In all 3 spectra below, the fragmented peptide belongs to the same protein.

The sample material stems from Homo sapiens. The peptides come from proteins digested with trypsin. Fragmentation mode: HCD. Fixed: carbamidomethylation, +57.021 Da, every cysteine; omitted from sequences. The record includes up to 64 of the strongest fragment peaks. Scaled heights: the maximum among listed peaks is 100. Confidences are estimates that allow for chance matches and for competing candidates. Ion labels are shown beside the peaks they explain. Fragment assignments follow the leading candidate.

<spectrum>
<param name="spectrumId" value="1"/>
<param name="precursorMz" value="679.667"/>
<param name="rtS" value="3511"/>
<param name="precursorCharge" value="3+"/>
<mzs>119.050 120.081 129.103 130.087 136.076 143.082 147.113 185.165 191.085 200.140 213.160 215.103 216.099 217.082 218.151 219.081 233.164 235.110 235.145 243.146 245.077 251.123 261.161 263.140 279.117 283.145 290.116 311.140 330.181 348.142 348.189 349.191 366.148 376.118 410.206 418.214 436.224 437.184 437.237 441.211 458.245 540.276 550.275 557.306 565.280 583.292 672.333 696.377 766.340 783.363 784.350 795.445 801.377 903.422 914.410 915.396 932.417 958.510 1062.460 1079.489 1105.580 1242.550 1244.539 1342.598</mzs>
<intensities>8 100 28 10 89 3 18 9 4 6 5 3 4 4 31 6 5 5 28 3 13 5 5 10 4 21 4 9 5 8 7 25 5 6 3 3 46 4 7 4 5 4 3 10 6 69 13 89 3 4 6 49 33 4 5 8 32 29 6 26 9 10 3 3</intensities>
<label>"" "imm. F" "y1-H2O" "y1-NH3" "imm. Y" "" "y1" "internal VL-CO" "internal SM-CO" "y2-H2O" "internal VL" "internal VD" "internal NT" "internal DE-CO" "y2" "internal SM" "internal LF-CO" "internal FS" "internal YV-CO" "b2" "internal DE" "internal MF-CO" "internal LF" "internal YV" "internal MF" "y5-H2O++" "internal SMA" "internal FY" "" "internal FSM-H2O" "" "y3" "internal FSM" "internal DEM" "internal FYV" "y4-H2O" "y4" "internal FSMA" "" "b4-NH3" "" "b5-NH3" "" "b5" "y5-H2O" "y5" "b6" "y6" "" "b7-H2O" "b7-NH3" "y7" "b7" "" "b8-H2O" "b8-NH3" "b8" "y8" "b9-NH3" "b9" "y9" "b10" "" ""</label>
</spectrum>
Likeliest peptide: KNTNVDEMFYVLFSMAK
Confidence: firm
Also possible: n/a

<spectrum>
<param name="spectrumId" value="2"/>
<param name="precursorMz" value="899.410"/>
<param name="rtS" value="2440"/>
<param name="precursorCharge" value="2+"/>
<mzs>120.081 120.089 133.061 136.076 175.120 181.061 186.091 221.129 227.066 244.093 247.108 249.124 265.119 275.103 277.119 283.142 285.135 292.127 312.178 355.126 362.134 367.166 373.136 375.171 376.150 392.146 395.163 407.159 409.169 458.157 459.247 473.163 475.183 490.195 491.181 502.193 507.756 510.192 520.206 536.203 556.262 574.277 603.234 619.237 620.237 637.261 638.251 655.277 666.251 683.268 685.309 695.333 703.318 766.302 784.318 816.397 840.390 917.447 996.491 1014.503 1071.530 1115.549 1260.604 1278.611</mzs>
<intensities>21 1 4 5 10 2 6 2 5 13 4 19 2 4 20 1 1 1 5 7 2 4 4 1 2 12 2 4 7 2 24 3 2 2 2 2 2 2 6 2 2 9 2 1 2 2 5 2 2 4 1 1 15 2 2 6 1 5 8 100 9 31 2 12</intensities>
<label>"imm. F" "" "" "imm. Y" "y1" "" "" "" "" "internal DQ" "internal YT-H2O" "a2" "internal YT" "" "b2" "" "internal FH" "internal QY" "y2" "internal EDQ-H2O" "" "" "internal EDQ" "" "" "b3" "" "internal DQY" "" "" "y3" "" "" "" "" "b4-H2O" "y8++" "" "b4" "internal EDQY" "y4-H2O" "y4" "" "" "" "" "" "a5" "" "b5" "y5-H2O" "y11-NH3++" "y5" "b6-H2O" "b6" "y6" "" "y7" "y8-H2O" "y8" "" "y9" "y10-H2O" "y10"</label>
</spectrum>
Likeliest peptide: FEDQYTPTIEDFHR
Confidence: firm
Also possible: n/a

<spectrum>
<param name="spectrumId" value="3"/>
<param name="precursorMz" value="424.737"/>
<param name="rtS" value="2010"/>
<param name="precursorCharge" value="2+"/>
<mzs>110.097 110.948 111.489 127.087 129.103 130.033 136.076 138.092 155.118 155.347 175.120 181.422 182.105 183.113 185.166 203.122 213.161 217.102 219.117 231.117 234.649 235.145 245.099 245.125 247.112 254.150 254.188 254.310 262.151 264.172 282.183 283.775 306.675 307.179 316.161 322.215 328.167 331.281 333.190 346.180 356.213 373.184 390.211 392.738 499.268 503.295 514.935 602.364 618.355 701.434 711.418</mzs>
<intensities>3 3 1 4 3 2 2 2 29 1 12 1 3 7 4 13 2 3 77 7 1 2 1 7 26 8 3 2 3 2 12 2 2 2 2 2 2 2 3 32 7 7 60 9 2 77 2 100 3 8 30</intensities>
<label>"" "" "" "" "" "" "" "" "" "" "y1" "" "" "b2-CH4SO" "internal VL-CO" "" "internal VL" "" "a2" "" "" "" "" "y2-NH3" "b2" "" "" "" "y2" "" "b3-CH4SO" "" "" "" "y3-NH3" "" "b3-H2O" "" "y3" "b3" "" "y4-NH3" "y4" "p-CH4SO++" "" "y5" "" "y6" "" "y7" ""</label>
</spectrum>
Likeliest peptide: M[Oxidation]VVLGASR
Confidence: firm
Also possible: n/a

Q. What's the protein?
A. GTP-binding protein Rhes (RASD2, Q96D21).

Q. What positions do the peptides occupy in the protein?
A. MVVLGASR (22-29), FEDQYTPTIEDFHR (44-57), KNTNVDEMFYVLFSMAK (175-191).

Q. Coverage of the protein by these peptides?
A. 39 of 266 amino acid residues (15%).